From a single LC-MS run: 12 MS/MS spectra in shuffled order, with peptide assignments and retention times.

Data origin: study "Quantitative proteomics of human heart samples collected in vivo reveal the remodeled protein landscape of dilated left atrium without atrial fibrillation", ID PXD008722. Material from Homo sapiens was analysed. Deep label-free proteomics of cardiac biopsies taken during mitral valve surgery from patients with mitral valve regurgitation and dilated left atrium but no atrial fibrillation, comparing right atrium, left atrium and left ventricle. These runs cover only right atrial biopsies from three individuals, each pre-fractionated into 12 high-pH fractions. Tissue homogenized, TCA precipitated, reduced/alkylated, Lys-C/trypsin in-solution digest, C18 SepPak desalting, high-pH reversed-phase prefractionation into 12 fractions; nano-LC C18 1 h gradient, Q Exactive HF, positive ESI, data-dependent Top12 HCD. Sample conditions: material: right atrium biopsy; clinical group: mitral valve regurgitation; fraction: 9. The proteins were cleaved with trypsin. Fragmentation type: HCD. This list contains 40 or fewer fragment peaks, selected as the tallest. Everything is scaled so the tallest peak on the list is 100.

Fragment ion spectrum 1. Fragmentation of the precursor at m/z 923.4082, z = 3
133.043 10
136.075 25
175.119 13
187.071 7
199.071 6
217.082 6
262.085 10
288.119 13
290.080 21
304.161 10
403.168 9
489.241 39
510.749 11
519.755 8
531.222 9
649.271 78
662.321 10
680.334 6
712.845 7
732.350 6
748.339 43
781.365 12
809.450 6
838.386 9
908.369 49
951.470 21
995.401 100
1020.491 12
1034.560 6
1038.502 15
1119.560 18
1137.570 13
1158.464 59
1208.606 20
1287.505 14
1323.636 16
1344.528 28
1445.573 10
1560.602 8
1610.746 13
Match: C(cam)ELQIHGLSVADTGEYSC(cam)VC(cam)GQER, 99%
Peak annotations:
y1 +R: 175.12
y2 +E: 304.16
y4 +GQ: 489.24
y5 +C(cam): 649.27
y6 +V: 748.34
y7 +C(cam): 908.37
y8 +S: 995.40
y9 +Y: 1158.46
y10 +E: 1287.51
y11 +G: 1344.53
y12 +T: 1445.57
y13 +D: 1560.60
b2 +C(cam)E: 290.08
b3 +L: 403.17
b4 +Q: 531.22
b6 +IH: 781.37
b7 +G: 838.39
b8 +L: 951.47
b9 +S: 1038.50
b9²⁺: 519.76
b10 +V: 1137.57
b11 +A: 1208.61
b12 +D: 1323.64
b12²⁺: 662.32
b13²⁺ +T: 712.85
b15 +GE: 1610.75
b9-H2O: 1020.49
b9-H2O²⁺: 510.75
b10-H2O: 1119.56
b14-H2O²⁺: 732.35
a1: 133.04
a2: 262.09
int AD: 187.07
int DT-H2O: 199.07
int DT: 217.08
int ADT: 288.12
Y immonium: 136.08
Retention time: 44.6 min

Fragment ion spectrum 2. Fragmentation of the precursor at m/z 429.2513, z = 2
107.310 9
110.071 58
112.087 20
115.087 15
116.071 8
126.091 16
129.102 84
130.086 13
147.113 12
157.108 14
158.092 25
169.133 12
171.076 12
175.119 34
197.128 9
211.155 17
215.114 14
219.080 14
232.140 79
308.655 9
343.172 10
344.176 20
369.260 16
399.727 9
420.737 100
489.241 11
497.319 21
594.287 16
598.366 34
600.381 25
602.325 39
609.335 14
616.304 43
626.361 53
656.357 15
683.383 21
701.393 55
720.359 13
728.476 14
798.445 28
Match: RVIQEGR, 99%
Peak annotations:
y1 +R: 175.12
y2 +G: 232.14
y4 +QE: 489.24
y5 +I: 602.33
y6 +V: 701.39
b3 +RVI: 369.26
b4 +Q: 497.32
b5 +E: 626.36
b6 +G: 683.38
y1-H2O: 157.11
y1-NH3: 158.09
y2-NH3: 215.11
y3-H2O: 343.17
b5-NH3: 609.34
a5: 598.37
parent-NH3²⁺: 420.74
R-NH3 immonium: 112.09
Retention time: 6.1 min

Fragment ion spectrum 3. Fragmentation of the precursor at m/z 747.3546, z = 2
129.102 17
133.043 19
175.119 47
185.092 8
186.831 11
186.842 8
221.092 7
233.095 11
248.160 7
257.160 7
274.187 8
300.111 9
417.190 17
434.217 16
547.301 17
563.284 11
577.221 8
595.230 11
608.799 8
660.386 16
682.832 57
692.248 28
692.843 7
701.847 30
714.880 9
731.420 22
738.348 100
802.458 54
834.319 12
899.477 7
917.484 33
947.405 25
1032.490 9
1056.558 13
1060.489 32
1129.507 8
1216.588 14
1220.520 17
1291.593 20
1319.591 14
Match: EMC(cam)RDAALLC(cam)VR, 99%
Peak annotations:
y1 +R: 175.12
y2 +V: 274.19
y3 +C(cam): 434.22
y4 +L: 547.30
y5 +L: 660.39
y6 +A: 731.42
y7 +A: 802.46
y8 +D: 917.48
y11²⁺ +MC(cam)R: 682.83
b4: 577.22
b5 +D: 692.25
b7 +AA: 834.32
b8 +L: 947.41
b9 +L: 1060.49
b10 +C(cam): 1220.52
b11 +V: 1319.59
y2-NH3: 257.16
y3-NH3: 417.19
y8-H2O: 899.48
y9-NH3: 1056.56
y10-NH3: 1216.59
y10-NH3²⁺: 608.80
a2: 233.10
a9: 1032.49
a11: 1291.59
parent-H2O²⁺: 738.35
C(cam) immonium: 133.04
Retention time: 31.1 min

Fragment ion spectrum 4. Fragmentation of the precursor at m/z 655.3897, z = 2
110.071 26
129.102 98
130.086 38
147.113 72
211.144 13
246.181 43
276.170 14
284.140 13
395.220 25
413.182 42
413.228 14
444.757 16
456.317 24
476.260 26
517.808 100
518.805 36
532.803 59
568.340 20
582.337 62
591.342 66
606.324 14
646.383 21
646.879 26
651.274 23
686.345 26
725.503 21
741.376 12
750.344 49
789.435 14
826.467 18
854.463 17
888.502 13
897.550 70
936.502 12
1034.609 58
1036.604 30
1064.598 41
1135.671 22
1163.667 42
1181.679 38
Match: KFHGDRIPIVK, 99%
Peak annotations:
y1 +K: 147.11
y2 +V: 246.18
y4 +PI: 456.32
y6 +RI: 725.50
y8 +GD: 897.55
y9 +H: 1034.61
y9²⁺: 517.81
y10 +F: 1181.68
y10²⁺: 591.34
b2 +KF: 276.17
b3 +H: 413.23
b6 +GDR: 741.38
b7 +I: 854.46
b8²⁺ +P: 476.26
b9 +I: 1064.60
b9²⁺: 532.80
b10 +V: 1163.67
b10²⁺: 582.34
y1-H2O: 129.10
y1-NH3: 130.09
b3-H2O: 395.22
b5-H2O²⁺: 284.14
a7: 826.47
a9: 1036.60
a10: 1135.67
parent-H2O²⁺: 646.38
parent-NH3²⁺: 646.88
int IP: 211.14
H immonium: 110.07
Retention time: 18.6 min

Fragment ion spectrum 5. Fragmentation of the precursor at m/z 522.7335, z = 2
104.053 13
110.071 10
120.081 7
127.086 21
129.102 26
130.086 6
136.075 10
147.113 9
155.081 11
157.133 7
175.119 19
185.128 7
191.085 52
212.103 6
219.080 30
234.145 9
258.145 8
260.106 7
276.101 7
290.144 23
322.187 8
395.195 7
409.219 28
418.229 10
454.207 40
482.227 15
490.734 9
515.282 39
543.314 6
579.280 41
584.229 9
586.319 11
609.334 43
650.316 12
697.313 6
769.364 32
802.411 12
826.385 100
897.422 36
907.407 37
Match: M(ox)AGC(cam)SLSFR, 99%
Peak annotations:
y1 +R: 175.12
y2 +F: 322.19
y3 +S: 409.22
y5 +SL: 609.33
y6 +C(cam): 769.36
y7 +G: 826.39
y8 +A: 897.42
b2 +M(ox)A: 219.08
b3 +G: 276.10
b2-CH4SO: 155.08
b3-CH4SO: 212.10
a2: 191.09
parent-CH4SO²⁺: 490.73
M immonium: 104.05
F immonium: 120.08
Probable second peptide in the scan: MQKEITALAPSTM(ox)K (3+), giving y1 147.11, b2 260.11, y3 395.20, y4 482.23, y5 579.28, y6 650.32, b7 802.41
Retention time: 25.0 min

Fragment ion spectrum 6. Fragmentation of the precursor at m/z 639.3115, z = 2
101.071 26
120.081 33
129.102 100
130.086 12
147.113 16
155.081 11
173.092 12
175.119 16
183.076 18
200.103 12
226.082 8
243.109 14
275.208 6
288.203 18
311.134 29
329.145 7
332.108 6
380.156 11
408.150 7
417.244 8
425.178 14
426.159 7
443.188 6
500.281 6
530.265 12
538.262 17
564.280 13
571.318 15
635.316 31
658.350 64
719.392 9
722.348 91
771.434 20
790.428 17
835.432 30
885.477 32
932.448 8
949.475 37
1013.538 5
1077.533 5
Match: EAQNLSAM(ox)EIR, 99%
Peak annotations:
y1 +R: 175.12
y2 +I: 288.20
y3 +E: 417.24
y4 +M(ox): 564.28
y5 +A: 635.32
y6 +S: 722.35
y7 +L: 835.43
y8 +N: 949.48
y9 +Q: 1077.53
b3 +EAQ: 329.15
b4 +N: 443.19
y4-CH4SO: 500.28
y5-CH4SO: 571.32
y6-CH4SO: 658.35
y7-CH4SO: 771.43
y8-CH4SO: 885.48
y8-NH3: 932.45
y9-CH4SO: 1013.54
y9-H2O²⁺: 530.27
b2-H2O: 183.08
b3-H2O: 311.13
b4-H2O: 425.18
b4-NH3: 426.16
b5-H2O: 538.26
a2: 173.09
int AQ: 200.10
int QN: 243.11
Q immonium: 101.07
Retention time: 21.7 min

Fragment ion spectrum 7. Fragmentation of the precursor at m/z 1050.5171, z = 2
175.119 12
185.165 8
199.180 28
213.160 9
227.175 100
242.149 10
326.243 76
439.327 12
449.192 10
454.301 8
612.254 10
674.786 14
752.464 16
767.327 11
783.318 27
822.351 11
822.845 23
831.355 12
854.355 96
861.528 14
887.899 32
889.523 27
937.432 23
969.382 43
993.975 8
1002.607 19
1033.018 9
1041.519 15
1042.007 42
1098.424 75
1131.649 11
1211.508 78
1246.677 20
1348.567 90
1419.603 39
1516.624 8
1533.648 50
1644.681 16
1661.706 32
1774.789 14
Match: ILVIQNAHLEDAGNYNC(cam)R, 99%
Peak annotations:
y1 +R: 175.12
y3 +NC(cam): 449.19
y4 +Y: 612.25
y6 +GN: 783.32
y7 +A: 854.36
y8 +D: 969.38
y9 +E: 1098.42
y10 +L: 1211.51
y11 +H: 1348.57
y11²⁺: 674.79
y12 +A: 1419.60
y13 +N: 1533.65
y13²⁺: 767.33
y14 +Q: 1661.71
y14²⁺: 831.36
y15 +I: 1774.79
y15²⁺: 887.90
y16²⁺ +V: 937.43
y17²⁺ +L: 993.98
b2 +IL: 227.18
b3 +V: 326.24
b4 +I: 439.33
b7 +QNA: 752.46
b8 +H: 889.52
b9 +L: 1002.61
b10 +E: 1131.65
b11 +D: 1246.68
y13-NH3: 1516.62
y14-NH3: 1644.68
y14-H2O²⁺: 822.35
y14-NH3²⁺: 822.85
a2: 199.18
a8: 861.53
parent-H2O²⁺: 1041.52
parent-NH3²⁺: 1042.01
int LV-CO: 185.17
int LV: 213.16
int IQ: 242.15
int LVIQ: 454.30
Retention time: 37.8 min

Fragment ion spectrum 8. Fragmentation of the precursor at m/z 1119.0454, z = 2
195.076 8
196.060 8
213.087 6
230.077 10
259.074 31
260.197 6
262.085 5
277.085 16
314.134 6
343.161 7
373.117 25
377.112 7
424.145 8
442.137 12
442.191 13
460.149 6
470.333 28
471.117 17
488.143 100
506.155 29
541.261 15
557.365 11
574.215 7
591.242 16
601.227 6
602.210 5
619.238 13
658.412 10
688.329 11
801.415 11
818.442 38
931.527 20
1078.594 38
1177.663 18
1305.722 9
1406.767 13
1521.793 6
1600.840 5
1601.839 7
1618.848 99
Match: EM(ox)NDLPDTQVFIC(cam)TSPLLK, 99%
Peak annotations:
y2 +LK: 260.20
y4 +PL: 470.33
y5 +S: 557.37
y6 +T: 658.41
y7 +C(cam): 818.44
y8 +I: 931.53
y9 +F: 1078.59
y10 +V: 1177.66
y11 +Q: 1305.72
y12 +T: 1406.77
y13 +D: 1521.79
y14 +P: 1618.85
b2 +EM(ox): 277.09
b4 +ND: 506.16
b5 +L: 619.24
y7-NH3: 801.42
y14-H2O: 1600.84
b2-CH4SO: 213.09
b2-H2O: 259.07
b3-H2O: 373.12
b4-H2O: 488.14
b5-H2O: 601.23
b5-NH3: 602.21
a5: 591.24
int ND: 230.08
int M(ox)N: 262.09
int PDT: 314.13
int NDL: 343.16
int M(ox)ND: 377.11
int PDTQ: 442.19
int PDTQV: 541.26
int PDTQVF: 688.33
y14-H2O+i: 1601.84
Retention time: 54.6 min

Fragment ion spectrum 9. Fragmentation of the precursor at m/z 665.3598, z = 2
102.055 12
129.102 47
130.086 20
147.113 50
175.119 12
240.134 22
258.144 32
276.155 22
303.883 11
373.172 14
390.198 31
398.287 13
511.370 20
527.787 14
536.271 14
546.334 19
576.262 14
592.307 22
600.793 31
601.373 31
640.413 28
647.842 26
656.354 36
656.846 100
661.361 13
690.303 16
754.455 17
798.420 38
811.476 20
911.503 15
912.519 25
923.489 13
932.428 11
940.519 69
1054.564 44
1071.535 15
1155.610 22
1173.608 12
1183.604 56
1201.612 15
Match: RKIIENGENEK, 99%
Peak annotations:
y1 +K: 147.11
y2 +E: 276.16
y3 +N: 390.20
y5 +GE: 576.26
y6 +N: 690.30
y8 +IE: 932.43
y10 +KI: 1173.61
b3 +RKI: 398.29
b4 +I: 511.37
b5 +E: 640.41
b6 +N: 754.46
b7 +G: 811.48
b8 +E: 940.52
b9 +N: 1054.56
b9²⁺: 527.79
b10 +E: 1183.60
b10²⁺: 592.31
y1-H2O: 129.10
y1-NH3: 130.09
y2-H2O: 258.14
y3-NH3: 373.17
b8-NH3: 923.49
a8: 912.52
a10: 1155.61
parent-H2O²⁺: 656.35
parent-NH3²⁺: 656.85
E immonium: 102.06
Retention time: 6.4 min

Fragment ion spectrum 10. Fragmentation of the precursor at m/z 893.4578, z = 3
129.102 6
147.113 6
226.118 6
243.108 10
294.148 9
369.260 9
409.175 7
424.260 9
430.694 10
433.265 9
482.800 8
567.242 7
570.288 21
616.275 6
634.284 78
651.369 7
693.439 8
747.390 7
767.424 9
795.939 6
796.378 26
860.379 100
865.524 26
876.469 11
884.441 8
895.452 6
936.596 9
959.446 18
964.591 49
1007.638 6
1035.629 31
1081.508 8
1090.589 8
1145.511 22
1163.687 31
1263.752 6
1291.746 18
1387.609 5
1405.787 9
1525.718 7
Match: VLRPQVTAVAQQNQGEVPEPQDM(ox)K, 99%
Peak annotations:
y1 +K: 147.11
y2 +M(ox): 294.15
y3 +D: 409.18
y5 +PQ: 634.28
y7 +PE: 860.38
y7²⁺: 430.69
y8 +V: 959.45
y10 +GE: 1145.51
y12 +NQ: 1387.61
b3 +VLR: 369.26
b6 +PQV: 693.44
b8 +TA: 865.52
b8²⁺: 433.27
b9 +V: 964.59
b9²⁺: 482.80
b10 +A: 1035.63
b11 +Q: 1163.69
b12 +Q: 1291.75
b13 +N: 1405.79
b14²⁺ +Q: 767.42
b15²⁺ +G: 795.94
y1-H2O: 129.10
y5-CH4SO: 570.29
y5-H2O: 616.28
y7-CH4SO: 796.38
y8-CH4SO: 895.45
y10-CH4SO: 1081.51
b8-H2O²⁺: 424.26
a9: 936.60
a10: 1007.64
a12: 1263.75
int PQ: 226.12
int QN: 243.11
int PEPQD: 567.24
Retention time: 31.6 min

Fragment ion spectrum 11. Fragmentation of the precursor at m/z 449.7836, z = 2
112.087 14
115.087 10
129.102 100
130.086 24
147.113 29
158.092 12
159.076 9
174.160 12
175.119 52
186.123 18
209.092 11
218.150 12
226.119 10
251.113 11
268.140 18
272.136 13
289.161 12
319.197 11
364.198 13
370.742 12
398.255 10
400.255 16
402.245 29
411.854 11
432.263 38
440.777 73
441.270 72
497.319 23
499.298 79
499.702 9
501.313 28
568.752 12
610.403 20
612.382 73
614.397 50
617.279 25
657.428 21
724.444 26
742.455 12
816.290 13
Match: QRLVINR, 99%
Peak annotations:
y1 +R: 175.12
y2 +N: 289.16
y3 +I: 402.25
y4 +V: 501.31
y5 +L: 614.40
b3 +QRL: 398.26
b4 +V: 497.32
b5 +I: 610.40
b6 +N: 724.44
y1-NH3: 158.09
y2-NH3: 272.14
b2-NH3: 268.14
parent-H2O²⁺: 440.78
parent-NH3²⁺: 441.27
R-NH3 immonium: 112.09
Retention time: 13.6 min

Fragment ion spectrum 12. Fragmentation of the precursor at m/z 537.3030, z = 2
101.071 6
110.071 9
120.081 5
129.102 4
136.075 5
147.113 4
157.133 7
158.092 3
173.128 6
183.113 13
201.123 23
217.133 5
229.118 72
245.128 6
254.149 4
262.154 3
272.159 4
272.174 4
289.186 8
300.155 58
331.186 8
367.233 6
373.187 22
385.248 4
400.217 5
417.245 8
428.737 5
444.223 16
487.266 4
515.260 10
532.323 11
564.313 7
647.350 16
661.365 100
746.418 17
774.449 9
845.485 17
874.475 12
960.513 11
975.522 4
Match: LDALPFQAAK, 99%
Peak annotations:
y1 +K: 147.11
y3 +AA: 289.19
y4 +Q: 417.25
y5 +F: 564.31
y6 +P: 661.37
y6²⁺: 331.19
y7 +L: 774.45
y8 +A: 845.49
y9 +D: 960.51
b2 +LD: 229.12
b3 +A: 300.16
y1-H2O: 129.10
y4-NH3: 400.22
a2: 201.12
a3: 272.16
int PF-CO: 217.13
int PF: 245.13
int PFQ: 373.19
int PFQA: 444.22
int PFQAA: 515.26
Q immonium: 101.07
F immonium: 120.08
Probable second peptide in the scan: VTQVDFLPR (2+), giving y4 532.32, y5 647.35, y6 746.42, y7 874.48, y8 975.52
Retention time: 39.4 min